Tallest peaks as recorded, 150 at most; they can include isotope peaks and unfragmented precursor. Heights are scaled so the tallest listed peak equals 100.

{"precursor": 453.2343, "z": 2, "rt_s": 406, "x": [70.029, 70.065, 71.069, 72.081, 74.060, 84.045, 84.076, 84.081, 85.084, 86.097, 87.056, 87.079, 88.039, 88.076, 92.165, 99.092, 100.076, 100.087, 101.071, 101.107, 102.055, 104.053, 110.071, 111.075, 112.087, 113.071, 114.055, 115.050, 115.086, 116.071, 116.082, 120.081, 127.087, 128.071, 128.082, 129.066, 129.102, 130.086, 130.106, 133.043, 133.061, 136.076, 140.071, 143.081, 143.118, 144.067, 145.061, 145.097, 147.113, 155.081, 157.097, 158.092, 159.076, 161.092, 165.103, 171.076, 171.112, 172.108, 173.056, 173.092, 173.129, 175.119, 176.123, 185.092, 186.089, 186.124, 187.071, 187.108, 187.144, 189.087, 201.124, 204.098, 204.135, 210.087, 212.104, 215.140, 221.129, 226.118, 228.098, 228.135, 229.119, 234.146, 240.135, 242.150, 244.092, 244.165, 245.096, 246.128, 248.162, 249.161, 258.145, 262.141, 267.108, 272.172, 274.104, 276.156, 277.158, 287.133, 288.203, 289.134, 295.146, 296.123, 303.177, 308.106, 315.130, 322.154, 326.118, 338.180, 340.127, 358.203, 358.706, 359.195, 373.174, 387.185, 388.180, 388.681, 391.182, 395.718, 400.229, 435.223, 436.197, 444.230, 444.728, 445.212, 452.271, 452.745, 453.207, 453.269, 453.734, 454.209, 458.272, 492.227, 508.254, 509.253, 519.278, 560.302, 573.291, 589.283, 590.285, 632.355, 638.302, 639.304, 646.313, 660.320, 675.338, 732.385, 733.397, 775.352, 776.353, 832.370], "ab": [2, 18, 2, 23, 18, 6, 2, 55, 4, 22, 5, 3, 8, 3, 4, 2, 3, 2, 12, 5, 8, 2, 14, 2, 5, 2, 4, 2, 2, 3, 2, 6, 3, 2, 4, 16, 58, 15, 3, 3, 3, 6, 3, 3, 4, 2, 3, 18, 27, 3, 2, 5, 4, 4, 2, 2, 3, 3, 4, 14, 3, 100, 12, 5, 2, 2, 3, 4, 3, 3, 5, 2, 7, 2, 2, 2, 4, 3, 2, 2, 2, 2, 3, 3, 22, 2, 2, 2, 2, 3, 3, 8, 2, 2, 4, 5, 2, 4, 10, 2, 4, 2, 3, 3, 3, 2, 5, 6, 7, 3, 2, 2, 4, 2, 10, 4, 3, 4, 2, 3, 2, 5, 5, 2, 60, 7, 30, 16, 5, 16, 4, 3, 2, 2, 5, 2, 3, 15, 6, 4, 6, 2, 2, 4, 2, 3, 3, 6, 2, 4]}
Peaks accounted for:
129.102 y1-H2O
84.081 Imm-K-NH3
147.113 y1
86.097 Imm-L/I
74.060 Imm-T
130.086 y1-NH3
262.141 y2
88.039 a1
102.055 Imm-E
84.045 Imm-E-H2O
101.107 Imm-K
519.278 y4
444.230 p-H2O^2
444.728 p-H2O^2 iso1
173.056 b2
373.174 y3-H2O
274.104 b3
395.718 y7^2
632.355 y5
85.084 Imm-K-NH3 iso1
358.203 y6-H2O^2
145.061 a2
258.145 b5^2
130.106 y1-H2O iso1
391.182 y3
358.706 y6-H2O^2 iso1
387.185 b4
359.195 a4
Candidate peptides:
- DGTLKEDK, 99%
Modified residues: none
Molecular formula: C37H64N10O16
Theoretical neutral mass: 904.4502 Da
Mass error: +4.3 ppm
Backbone bonds with an ion: 7 of 7
From protein: Microtubule-associated protein 1A (Map1a, Q9QYR6)
Species: Mus musculus
Precursor neutral mass: 904.454 Da
Stretches of unproven order: none

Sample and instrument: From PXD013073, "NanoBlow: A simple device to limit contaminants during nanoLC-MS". Sampled organism(s): Mus musculus. Recorded for this sample: material: brain tryptic digest; dose: 500 ng peptide injected. Enzyme: trypsin. Which instrument and fragmentation? Q Exactive and HCD.